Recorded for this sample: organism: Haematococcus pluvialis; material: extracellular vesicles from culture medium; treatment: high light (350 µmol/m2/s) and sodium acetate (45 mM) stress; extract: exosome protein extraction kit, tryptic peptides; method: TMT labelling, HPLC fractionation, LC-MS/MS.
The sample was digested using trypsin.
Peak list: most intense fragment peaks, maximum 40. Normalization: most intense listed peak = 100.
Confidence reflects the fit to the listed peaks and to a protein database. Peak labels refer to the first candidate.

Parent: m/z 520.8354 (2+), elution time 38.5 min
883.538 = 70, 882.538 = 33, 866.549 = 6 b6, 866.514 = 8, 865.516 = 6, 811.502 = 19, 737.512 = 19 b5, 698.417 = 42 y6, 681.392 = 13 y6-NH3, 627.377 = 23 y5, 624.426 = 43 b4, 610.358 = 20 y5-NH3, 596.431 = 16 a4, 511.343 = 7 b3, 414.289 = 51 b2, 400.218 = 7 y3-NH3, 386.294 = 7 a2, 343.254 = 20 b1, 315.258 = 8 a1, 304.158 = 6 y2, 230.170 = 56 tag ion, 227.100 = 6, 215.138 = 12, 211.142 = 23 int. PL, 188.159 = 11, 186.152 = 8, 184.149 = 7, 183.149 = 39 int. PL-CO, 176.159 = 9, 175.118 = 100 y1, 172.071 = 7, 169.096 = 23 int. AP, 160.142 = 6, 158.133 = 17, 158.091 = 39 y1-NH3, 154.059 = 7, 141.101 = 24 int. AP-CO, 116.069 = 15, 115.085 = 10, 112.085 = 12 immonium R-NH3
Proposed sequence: [TMT6plex]-IAPLLER
Confidence in the match: 0.95
Not ruled out: none found
PTMs: a TMT 6/10/11-plex tag on the N-terminus
Chemical formula: C45[13C]4H86N11[15N]O12
Error: -2.9 ppm
Bonds covered: 6 of 6
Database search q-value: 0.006
From protein: TOG domain-containing protein (HaLaN_26109, A0A6A0A5F8)
Protein positions: 532-538
Precursor neutral mass: 1039.656 Da